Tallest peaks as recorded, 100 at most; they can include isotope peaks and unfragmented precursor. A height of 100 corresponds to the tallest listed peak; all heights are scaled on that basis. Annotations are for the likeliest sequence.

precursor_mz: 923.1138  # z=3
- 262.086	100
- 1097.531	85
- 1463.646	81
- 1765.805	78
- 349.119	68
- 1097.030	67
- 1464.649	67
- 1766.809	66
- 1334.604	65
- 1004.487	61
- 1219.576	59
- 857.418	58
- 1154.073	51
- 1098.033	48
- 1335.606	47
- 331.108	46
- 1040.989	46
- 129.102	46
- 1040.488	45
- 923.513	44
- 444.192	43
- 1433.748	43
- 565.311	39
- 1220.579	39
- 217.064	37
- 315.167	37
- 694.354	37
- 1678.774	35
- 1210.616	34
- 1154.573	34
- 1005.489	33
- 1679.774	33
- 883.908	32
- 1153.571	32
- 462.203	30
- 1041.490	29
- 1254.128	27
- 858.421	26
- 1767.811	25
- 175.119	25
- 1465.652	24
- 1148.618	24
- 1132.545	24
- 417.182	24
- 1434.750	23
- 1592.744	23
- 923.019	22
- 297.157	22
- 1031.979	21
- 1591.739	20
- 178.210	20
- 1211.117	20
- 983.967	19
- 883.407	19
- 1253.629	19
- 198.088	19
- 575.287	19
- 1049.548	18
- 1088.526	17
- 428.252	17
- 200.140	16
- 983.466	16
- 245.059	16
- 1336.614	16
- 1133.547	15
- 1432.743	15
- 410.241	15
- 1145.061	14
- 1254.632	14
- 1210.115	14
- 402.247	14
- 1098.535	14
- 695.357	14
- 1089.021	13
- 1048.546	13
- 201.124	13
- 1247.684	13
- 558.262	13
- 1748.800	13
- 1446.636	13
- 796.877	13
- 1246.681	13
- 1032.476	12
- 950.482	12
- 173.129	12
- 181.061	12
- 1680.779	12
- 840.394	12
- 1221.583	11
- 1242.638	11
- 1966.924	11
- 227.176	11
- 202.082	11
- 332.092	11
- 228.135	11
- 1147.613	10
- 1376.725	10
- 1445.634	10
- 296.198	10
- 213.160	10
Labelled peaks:
| m/z | ion |
|---|---|
| 173.129 | internal-SL-CO |
| 175.119 | y1 |
| 198.088 | b2-CH4SO |
| 200.140 | internal-IN-CO |
| 201.124 | internal-SL |
| 202.082 | internal-NS |
| 227.176 | internal-LI |
| 228.135 | internal-IN |
| 245.059 | b2-NH3 |
| 262.086 | b2 |
| 297.157 | internal-NSL-H2O |
| 315.167 | internal-NSL |
| 331.108 | b3-H2O |
| 332.092 | b3-NH3 |
| 349.119 | b3 |
| 402.247 | y3 |
| 428.252 | internal-NSLI |
| 444.192 | b4-H2O |
| 462.203 | b4 |
| 558.262 | b5-NH3 |
| 565.311 | y4 |
| 575.287 | b5 |
| 694.354 | y5 |
| 695.357 | y5 M+1 |
| 840.394 | y6-NH3 |
| 857.418 | y6 |
| 858.421 | y6 M+1 |
| 883.407 | y14^2 |
| 883.908 | y14^2 M+1 |
| 983.466 | y16^2 |
| 983.967 | y16^2 M+1 |
| 1004.487 | y7 |
| 1005.489 | y7 M+1 |
| 1031.979 | y17-NH3^2 |
| 1032.476 | y17-NH3^2 M+1 |
| 1040.488 | y17^2 |
| 1040.989 | y17^2 M+1 |
| 1041.490 | y17^2 M+2 |
| 1088.526 | y18-NH3^2 |
| 1089.021 | y18-NH3^2 M+1 |
| 1097.030 | y18^2 |
| 1097.531 | y18^2 M+1 |
| 1098.033 | y18^2 M+2 |
| 1098.535 | y18^2 M+3 |
| 1132.545 | y8 |
| 1133.547 | y8 M+1 |
| 1145.061 | y19-NH3^2 |
| 1153.571 | y19^2 |
| 1154.073 | y19^2 M+1 |
| 1154.573 | y19^2 M+2 |
| 1210.115 | y20^2 |
| 1210.616 | y20^2 M+1 |
| 1211.117 | y20^2 M+2 |
| 1219.576 | y9 |
| 1220.579 | y9 M+1 |
| 1221.583 | y9 M+2 |
| 1253.629 | y21^2 |
| 1254.128 | y21^2 M+1 |
| 1254.632 | y21^2 M+2 |
| 1334.604 | y10 |
| 1335.606 | y10 M+1 |
| 1336.614 | y10 M+2 |
| 1445.634 | y11-H2O |
| 1446.636 | y11-H2O M+1 |
| 1463.646 | y11 |
| 1464.649 | y11 M+1 |
| 1465.652 | y11 M+2 |
| 1591.739 | y12 |
| 1592.744 | y12 M+1 |
| 1678.774 | y13 |
| 1679.774 | y13 M+1 |
| 1680.779 | y13 M+2 |
| 1765.805 | y14 |
| 1766.809 | y14 M+1 |
| 1767.811 | y14 M+2 |
What it could be: {"M(ox)NSLIINSISSKEDSQFYEYNIR": "99%"}
Mods: oxidation on M1
Error: +0.9 ppm
Intensity explained: 83%

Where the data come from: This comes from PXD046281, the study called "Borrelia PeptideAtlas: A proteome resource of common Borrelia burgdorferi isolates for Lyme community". The biological source of the sample is Borreliella burgdorferi. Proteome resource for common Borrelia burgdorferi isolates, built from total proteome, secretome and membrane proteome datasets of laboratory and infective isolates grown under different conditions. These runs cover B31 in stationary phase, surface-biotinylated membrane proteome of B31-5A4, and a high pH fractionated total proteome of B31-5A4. Sample conditions: run type: fraction series; strain: B31-5A4; extract: total proteome, high pH reversed-phase fractionation; fraction: fraction 3.